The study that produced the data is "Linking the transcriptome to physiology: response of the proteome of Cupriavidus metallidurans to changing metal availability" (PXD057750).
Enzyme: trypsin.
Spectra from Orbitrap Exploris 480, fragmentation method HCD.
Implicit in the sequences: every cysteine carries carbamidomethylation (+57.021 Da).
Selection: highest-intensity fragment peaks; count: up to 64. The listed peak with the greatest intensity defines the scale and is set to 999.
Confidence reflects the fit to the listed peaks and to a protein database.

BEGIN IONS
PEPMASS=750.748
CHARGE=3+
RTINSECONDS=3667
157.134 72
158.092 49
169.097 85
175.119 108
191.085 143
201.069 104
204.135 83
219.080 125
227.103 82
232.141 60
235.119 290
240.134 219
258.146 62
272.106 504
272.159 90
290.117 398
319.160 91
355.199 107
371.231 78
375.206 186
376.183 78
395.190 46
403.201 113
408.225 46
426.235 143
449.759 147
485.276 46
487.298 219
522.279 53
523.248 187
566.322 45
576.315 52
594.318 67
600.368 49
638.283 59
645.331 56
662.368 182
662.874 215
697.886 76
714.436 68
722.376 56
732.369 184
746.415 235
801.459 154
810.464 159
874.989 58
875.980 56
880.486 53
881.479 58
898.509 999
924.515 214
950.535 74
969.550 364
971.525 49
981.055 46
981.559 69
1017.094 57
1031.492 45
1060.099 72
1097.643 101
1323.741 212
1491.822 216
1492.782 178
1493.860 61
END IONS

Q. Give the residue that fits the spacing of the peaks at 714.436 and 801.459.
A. The step is 87.023; serine (S) has residue mass 87.032 and matches it.

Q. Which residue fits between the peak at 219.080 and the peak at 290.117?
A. The step is 71.037; alanine (A) has residue mass 71.037 and matches it.

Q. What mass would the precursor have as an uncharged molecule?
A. The calculation (m/z − 1.00728) × 3 returns 2249.222 Da.

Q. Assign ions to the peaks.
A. 175.119: y1+; 232.141: y2+; 487.298: y5+; 714.436: y7+; 801.459: y8+; 898.509: y9+; 449.759: y9++; 969.550: y10+; 485.276: y10++; 1097.643: y11+; 1323.741: y13+; 662.368: y13++; 697.886: y14++; 1491.822: y15+; 746.415: y15++; 810.464: y16++; 874.989: y17++; 924.515: y18++; 981.055: y19++; 1060.099: y21++; 219.080: b2+; 290.117: b3+; 403.201: b4+; 158.092: y1-NH3+; 880.486: y9-H2O+; 881.479: y9-NH3+; 201.069: b2-H2O+; 272.106: b3-H2O+; 191.085: a2+; 375.206: a4+; 169.097: int(PA); 227.103: int(PE); 240.134: int(EK-H2O); 258.146: int(EK); 272.159: int(SAI); 355.199: int(EKP); 371.231: int(SAIV); 395.190: int(PAPE); 426.235: int(EKPA); 662.874: y13++ M+1; 981.559: y19++ M+1

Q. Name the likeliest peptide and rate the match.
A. {"MSAIVEKPAPEKAPSNLGVVGR": "very strong, 99%"}